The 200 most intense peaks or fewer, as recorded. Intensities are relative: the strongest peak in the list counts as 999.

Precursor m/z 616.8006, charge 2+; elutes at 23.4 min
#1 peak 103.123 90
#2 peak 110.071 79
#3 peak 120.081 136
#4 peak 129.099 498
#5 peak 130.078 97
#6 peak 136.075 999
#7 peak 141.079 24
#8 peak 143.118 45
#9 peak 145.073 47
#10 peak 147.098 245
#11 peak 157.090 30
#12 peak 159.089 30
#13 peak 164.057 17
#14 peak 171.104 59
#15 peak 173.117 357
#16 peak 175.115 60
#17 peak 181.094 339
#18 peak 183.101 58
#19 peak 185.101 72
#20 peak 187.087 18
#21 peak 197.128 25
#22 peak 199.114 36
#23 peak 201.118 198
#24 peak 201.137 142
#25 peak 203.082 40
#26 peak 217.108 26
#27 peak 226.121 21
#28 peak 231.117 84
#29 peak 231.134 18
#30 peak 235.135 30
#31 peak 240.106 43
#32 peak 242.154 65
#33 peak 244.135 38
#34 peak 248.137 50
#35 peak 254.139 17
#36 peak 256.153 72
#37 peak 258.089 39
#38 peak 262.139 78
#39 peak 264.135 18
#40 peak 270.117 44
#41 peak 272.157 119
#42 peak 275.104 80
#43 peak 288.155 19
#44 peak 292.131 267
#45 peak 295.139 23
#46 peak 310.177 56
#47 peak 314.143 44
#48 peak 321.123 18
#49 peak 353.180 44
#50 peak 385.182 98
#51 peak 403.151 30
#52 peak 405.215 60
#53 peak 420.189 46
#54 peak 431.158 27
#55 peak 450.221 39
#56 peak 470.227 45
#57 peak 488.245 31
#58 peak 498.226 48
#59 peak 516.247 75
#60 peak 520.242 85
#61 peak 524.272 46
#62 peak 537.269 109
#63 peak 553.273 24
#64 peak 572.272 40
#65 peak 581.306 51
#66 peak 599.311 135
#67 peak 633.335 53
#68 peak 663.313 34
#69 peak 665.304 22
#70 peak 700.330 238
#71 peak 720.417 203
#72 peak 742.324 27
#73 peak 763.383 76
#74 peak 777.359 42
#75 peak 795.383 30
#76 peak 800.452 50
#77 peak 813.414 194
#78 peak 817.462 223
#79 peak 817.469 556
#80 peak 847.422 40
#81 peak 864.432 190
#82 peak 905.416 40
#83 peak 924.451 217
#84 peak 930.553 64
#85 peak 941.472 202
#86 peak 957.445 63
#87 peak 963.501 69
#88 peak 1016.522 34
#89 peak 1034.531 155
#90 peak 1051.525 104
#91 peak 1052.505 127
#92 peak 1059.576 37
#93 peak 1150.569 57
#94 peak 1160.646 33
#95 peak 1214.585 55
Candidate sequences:
* YQQLYQFDK, 99%
Modified residues: none; Molecular formula: C58H81N13O17; Precursor mass error: -0.6 ppm; Explained intensity: 33%
Peak identities: Y immonium at 136.075 | b2 at 292.131 | y5 at 700.330 | y7-NH3 at 924.451 | y7 at 941.472 | y6 at 813.414 | F immonium at 120.081 | y8-NH3 at 1052.505 | y4 at 537.269 | y8-H2O at 1051.525 | y4-NH3 at 520.242 | b2-NH3 at 275.104 | y2 at 262.139 | b4-NH3 at 516.247 | internal QLY at 405.215 | b3 at 420.189 | a2 at 264.135
Probably mixed in: EASDIATTELPPTHPIR, charge 3, m/z 616.65; its peaks: y6 at 720.417 | y7 at 817.469 | y8 at 930.553 | y10 at 1160.646

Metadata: Enzyme used for proteolysis: trypsin.